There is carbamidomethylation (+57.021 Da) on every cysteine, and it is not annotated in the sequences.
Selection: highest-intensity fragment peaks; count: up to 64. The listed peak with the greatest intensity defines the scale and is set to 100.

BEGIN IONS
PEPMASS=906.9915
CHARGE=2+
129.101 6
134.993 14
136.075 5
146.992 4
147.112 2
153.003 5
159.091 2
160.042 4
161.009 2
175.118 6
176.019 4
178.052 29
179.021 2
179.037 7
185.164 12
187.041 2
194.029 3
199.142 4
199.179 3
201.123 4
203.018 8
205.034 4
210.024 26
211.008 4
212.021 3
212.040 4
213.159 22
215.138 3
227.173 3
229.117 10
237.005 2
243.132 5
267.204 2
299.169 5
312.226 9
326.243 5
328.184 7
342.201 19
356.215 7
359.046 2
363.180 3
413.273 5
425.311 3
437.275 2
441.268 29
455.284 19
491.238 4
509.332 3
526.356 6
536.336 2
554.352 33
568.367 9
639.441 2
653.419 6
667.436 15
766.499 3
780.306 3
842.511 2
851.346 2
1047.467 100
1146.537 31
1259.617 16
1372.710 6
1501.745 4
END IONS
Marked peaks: 175.118 y1 | 185.164 a2 | 199.142 internal VV | 199.179 internal LI-CO | 201.123 internal VE-CO | 213.159 b2 | 215.138 internal EL-CO | 227.173 internal LI | 229.117 internal VE | 243.132 internal EL | 312.226 b3 | 326.243 internal LIV | 328.184 internal VVE | 342.201 internal VEL | 356.215 internal ELI | 363.180 y3 | 413.273 a4 | 441.268 b4 | 455.284 internal VELI | 491.238 y4 | 526.356 a5 | 554.352 b5 | 639.441 a6 | 667.436 b6 | 766.499 b7 | 780.306 y6 | 851.346 y7 | 1047.467 y9 | 1146.537 y10 | 1259.617 y11 | 1372.710 y12 | 1501.745 y13
Candidate: IVVELIVPVACEQGMR
Probability correct: 0.99
Runners-up: none
Mods: only the fixed ones; Chemical formula: C79H137N21O23S2; Calculated monoisotopic mass: 1811.9638 Da; Precursor mass error: +2.6 ppm; Share of listed intensity explained: 69%; Bond coverage: 11 of 15; Stretches of unproven order: I1-V2, P8-V9, C11-E12, G14-M15

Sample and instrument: The analysed material came from Arabidopsis thaliana. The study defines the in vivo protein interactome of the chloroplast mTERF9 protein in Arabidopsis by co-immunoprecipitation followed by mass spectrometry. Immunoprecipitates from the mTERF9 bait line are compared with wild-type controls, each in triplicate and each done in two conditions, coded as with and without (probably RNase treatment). enzyme=trypsin. Spectrometer: Q Exactive.